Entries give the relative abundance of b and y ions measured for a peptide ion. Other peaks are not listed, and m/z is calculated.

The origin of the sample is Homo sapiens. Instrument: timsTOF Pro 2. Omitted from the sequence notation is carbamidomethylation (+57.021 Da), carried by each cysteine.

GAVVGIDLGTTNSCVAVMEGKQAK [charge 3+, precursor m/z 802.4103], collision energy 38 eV
(384.224 | 1.00)(b5) (327.203 | 0.88)(b4) (1522.735 | 0.87)(y14)
(840.906 | 0.79)(y16^2) (725.419 | 0.74)(b8) (812.395 | 0.72)(y15^2)
(954.961 | 0.69)(y18^2) (1011.503 | 0.66)(y19^2) (531.325 | 0.62)(y5)
(497.308 | 0.59)(b6) (228.134 | 0.56)(b3) (897.448 | 0.49)(y17^2)
(1307.645 | 0.48)(y12) (612.335 | 0.38)(b7) (883.488 | 0.33)(b10)
(961.514 | 0.28)(y9) (761.871 | 0.26)(y14^2) (660.367 | 0.25)(y6)
(1089.548 | 0.25)(y21^2) (791.408 | 0.16)(y7) (1040.014 | 0.12)(y20^2)

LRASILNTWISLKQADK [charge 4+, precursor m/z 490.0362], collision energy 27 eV
(395.227 | 1.00)(y7^2) (789.446 | 1.00)(y7) (528.303 | 0.95)(b9^2)
(628.362 | 0.95)(b11^2) (461.235 | 0.87)(y4) (654.430 | 0.76)(b6)
(702.414 | 0.72)(y6) (595.332 | 0.62)(y10^2) (428.262 | 0.40)(b4)
(848.499 | 0.38)(b15^2) (1088.610 | 0.29)(y9) (541.346 | 0.17)(b5)
(902.531 | 0.08)(y8)

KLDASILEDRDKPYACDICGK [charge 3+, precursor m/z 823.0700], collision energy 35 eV
(692.875 | 1.00)(b12^2) (364.165 | 0.68)(y3) (1055.998 | 0.56)(y18^2)
(741.402 | 0.56)(b13^2) (477.249 | 0.50)(y4) (606.281 | 0.50)(y10^2)
(1113.512 | 0.50)(y19^2) (823.344 | 0.49)(y7) (628.366 | 0.45)(b6)
(799.359 | 0.44)(y13^2) (1020.480 | 0.43)(y17^2) (1170.054 | 0.39)(y20^2)
(428.250 | 0.34)(b4) (741.451 | 0.34)(b7) (1083.460 | 0.34)(y9)
(1256.648 | 0.30)(b11)

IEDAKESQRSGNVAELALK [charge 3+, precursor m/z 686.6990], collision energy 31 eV
(908.482 | 1.00)(y17^2) (850.968 | 0.55)(y16^2) (899.950 | 0.47)(b17^2)
(751.402 | 0.42)(y14^2) (686.881 | 0.41)(y13^2) (815.450 | 0.33)(y15^2)
(807.890 | 0.31)(b15^2) (557.293 | 0.25)(b5) (529.267 | 0.24)(b9^2)
(956.492 | 0.24)(b18^2) (572.783 | 0.23)(b10^2) (644.398 | 0.22)(y6)
(643.365 | 0.21)(y12^2) (743.368 | 0.21)(b14^2) (579.336 | 0.20)(y11^2)
(973.003 | 0.20)(y18^2) (331.234 | 0.19)(y3) (243.134 | 0.19)(b2)
(573.361 | 0.19)(y5) (658.315 | 0.18)(b12^2) (773.368 | 0.18)(b7)
(914.531 | 0.17)(y9) (707.850 | 0.17)(b13^2) (358.161 | 0.16)(b3)
(864.432 | 0.15)(b16^2) (857.509 | 0.15)(y8) (444.318 | 0.15)(y4)
(1001.563 | 0.14)(y10) (429.198 | 0.14)(b4) (1372.754 | 0.13)(y13)
(743.466 | 0.12)(y7) (686.336 | 0.12)(b6) (1144.559 | 0.11)(b10)
(1057.527 | 0.10)(b9) (1614.772 | 0.08)(b15) (901.426 | 0.06)(b8)
(260.197 | 0.02)(y2) (1315.624 | 0.02)(b12)

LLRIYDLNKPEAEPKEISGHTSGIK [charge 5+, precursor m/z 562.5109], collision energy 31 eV
(774.451 | 1.00)(b6) (1001.578 | 0.93)(b8) (227.175 | 0.83)(b2)
(387.729 | 0.76)(b6^2) (887.535 | 0.74)(b7) (786.410 | 0.70)(y8)
(514.772 | 0.59)(y10^2) (791.907 | 0.54)(y15^2) (444.271 | 0.54)(b7^2)
(627.346 | 0.54)(y12^2) (955.523 | 0.53)(b16^2) (383.277 | 0.53)(b3)
(613.866 | 0.49)(b10^2) (659.424 | 0.49)(b5) (321.682 | 0.45)(y6^2)
(578.820 | 0.44)(y11^2) (727.386 | 0.41)(y14^2) (404.250 | 0.40)(y4)
(496.361 | 0.39)(b4) (505.298 | 0.38)(y5) (1028.537 | 0.38)(y10)
(891.001 | 0.36)(b15^2) (450.251 | 0.35)(y9^2) (699.378 | 0.35)(y7)
(678.388 | 0.34)(b11^2) (317.218 | 0.34)(y3) (826.954 | 0.33)(b14^2)
(778.428 | 0.32)(b13^2) (840.434 | 0.32)(y16^2) (1253.685 | 0.32)(y12)
(260.197 | 0.30)(y2) (393.709 | 0.30)(y8^2) (350.193 | 0.27)(y7^2)
(691.867 | 0.25)(y13^2) (1129.673 | 0.24)(b9) (642.357 | 0.23)(y6)
(961.503 | 0.21)(y18^2) (899.495 | 0.19)(y9) (904.481 | 0.16)(y17^2)
(713.906 | 0.15)(b12^2) (1453.765 | 0.07)(y14) (1156.632 | 0.07)(y11)
(565.340 | 0.04)(b9^2)

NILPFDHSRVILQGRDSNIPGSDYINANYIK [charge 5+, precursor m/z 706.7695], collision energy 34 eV
(537.303 | 1.00)(y4) (608.340 | 0.90)(y5) (423.260 | 0.74)(y3)
(1266.651 | 0.73)(b23^2) (722.383 | 0.71)(y6) (924.457 | 0.71)(b8)
(703.401 | 0.66)(b12^2) (835.467 | 0.61)(y7) (1088.585 | 0.59)(b19^2)
(791.399 | 0.51)(y14^2) (931.505 | 0.42)(b16^2) (767.430 | 0.42)(b13^2)
(998.531 | 0.36)(y8) (975.021 | 0.32)(b17^2) (1257.611 | 0.26)(y11)

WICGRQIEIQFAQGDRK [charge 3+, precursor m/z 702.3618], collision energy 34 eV
(475.246 | 1.00)(y8^2) (674.358 | 0.82)(y6) (821.426 | 0.81)(y7)
(903.457 | 0.81)(y15^2) (522.258 | 0.78)(b8^2) (716.364 | 0.63)(b11^2)
(303.214 | 0.60)(y2) (959.999 | 0.58)(y16^2) (531.788 | 0.55)(y9^2)
(716.881 | 0.55)(y12^2) (337.683 | 0.52)(y6^2) (642.830 | 0.49)(b10^2)
(460.201 | 0.48)(b3) (596.309 | 0.47)(y10^2) (411.217 | 0.45)(y7^2)
(1043.509 | 0.45)(b8) (475.262 | 0.44)(y4) (578.800 | 0.44)(b9^2)
(914.466 | 0.43)(b7) (949.485 | 0.42)(y8) (1191.612 | 0.38)(y10)
(979.986 | 0.37)(b16^2) (603.321 | 0.35)(y5) (1062.569 | 0.30)(y9)
(652.852 | 0.28)(y11^2) (1156.593 | 0.08)(b9) (823.442 | 0.05)(y14^2)

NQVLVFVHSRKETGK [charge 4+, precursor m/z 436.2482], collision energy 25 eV
(700.904 | 1.00)(y12^2) (469.266 | 0.91)(b8^2) (471.759 | 0.76)(y8^2)
(521.294 | 0.73)(y9^2) (644.362 | 0.67)(y11^2) (701.398 | 0.62)(b6)
(594.828 | 0.55)(y10^2) (805.453 | 0.46)(y7) (562.320 | 0.34)(y5)
(942.512 | 0.28)(y8) (1041.580 | 0.26)(y9) (554.330 | 0.24)(b5)

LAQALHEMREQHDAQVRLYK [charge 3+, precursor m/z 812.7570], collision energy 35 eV
(1062.542 | 1.00)(y17^2) (313.187 | 0.84)(b3) (970.481 | 0.82)(y15^2)
(384.224 | 0.79)(b4) (877.525 | 0.72)(y7) (1064.047 | 0.71)(b18^2)
(634.367 | 0.63)(b6) (894.450 | 0.34)(b8) (1179.594 | 0.20)(b10)
(1162.090 | 0.08)(y19^2)

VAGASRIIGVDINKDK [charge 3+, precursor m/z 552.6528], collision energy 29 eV
(743.423 | 1.00)(y14^2) (778.941 | 0.91)(y15^2) (732.389 | 0.18)(y6)
(679.394 | 0.15)(y12^2) (655.389 | 0.13)(b7) (617.362 | 0.09)(y5)
(444.743 | 0.09)(y8^2) (714.912 | 0.08)(y13^2) (888.479 | 0.07)(y8)
(390.235 | 0.07)(y3) (520.298 | 0.07)(b11^2) (504.278 | 0.07)(y4)
(366.698 | 0.05)(y6^2) (825.494 | 0.05)(b9) (501.285 | 0.05)(y9^2)
(416.232 | 0.04)(y7^2) (413.251 | 0.04)(b9^2) (635.878 | 0.04)(y11^2)
(309.184 | 0.04)(y5^2) (1001.563 | 0.04)(y9) (1039.589 | 0.04)(b11)
(768.473 | 0.04)(b8) (262.140 | 0.03)(y2) (755.423 | 0.03)(b15^2)
(831.457 | 0.03)(y7) (924.562 | 0.02)(b10) (1266.716 | 0.02)(b13)
(1114.647 | 0.02)(y10) (1152.674 | 0.01)(b12)

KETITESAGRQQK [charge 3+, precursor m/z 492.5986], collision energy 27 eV
(559.302 | 1.00)(y10^2) (789.399 | 0.72)(b7) (674.347 | 0.69)(y12^2)
(665.341 | 0.63)(b12^2) (1004.512 | 0.58)(y9) (609.826 | 0.46)(y11^2)
(616.353 | 0.40)(y5) (903.464 | 0.40)(y8)